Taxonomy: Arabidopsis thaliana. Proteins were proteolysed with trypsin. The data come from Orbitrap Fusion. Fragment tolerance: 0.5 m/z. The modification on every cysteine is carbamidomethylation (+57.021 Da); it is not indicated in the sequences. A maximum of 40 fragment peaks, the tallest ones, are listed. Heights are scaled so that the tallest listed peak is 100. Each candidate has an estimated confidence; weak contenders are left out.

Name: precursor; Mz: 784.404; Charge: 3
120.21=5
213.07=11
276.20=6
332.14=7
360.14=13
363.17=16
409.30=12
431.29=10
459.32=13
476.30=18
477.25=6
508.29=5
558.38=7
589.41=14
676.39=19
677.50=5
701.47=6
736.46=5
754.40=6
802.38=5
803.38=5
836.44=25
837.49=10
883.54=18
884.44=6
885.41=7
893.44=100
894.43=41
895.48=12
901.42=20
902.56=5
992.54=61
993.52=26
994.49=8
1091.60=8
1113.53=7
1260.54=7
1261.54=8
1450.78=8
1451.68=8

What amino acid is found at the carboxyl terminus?
Arginine, written R.

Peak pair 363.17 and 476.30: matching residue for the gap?
The residue matching the gap of 113.13 is leucine or isoleucine (L/I), residue mass 113.08.

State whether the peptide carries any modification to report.
No, there is none to report.

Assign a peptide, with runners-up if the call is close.
* LDFPDLTVPDFVVGCSIISTR (confidence 99%)

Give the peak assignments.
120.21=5 [imm(F)]
213.07=11 [?]
276.20=6 [y2]
332.14=7 [?]
360.14=13 [?]
363.17=16 [y3]
409.30=12 [?]
431.29=10 [?]
459.32=13 [y4-NH3]
476.30=18 [y4]
477.25=6 [y4 13C]
508.29=5 [?]
558.38=7 [?]
589.41=14 [y5]
676.39=19 [y6]
677.50=5 [?]
701.47=6 [b6]
736.46=5 [?]
754.40=6 [?]
802.38=5 [b7]
803.38=5 [?]
836.44=25 [y7]
837.49=10 [y7 13C]
883.54=18 [b8-H2O]
884.44=6 [b8-H2O 13C]
885.41=7 [?]
893.44=100 [y8]
894.43=41 [y8 13C]
895.48=12 [?]
901.42=20 [b8]
902.56=5 [b8 13C]
992.54=61 [y9]
993.52=26 [y9 13C]
994.49=8 [?]
1091.60=8 [y10]
1113.53=7 [b10]
1260.54=7 [b11]
1261.54=8 [?]
1450.78=8 [y13]
1451.68=8 [y13 13C]

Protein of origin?
Peptidase A1 domain-containing protein (AXX17_At3g46910, A0A178VK55), residues 204 to 224 (shared; other genes: 2).

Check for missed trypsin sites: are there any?
There are none.

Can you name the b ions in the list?
b6, b7, b8, b10 and b11.

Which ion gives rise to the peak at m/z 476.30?
Assignment for m/z 476.30: y4, i.e. the last 4 residues (ISTR), charge 1+.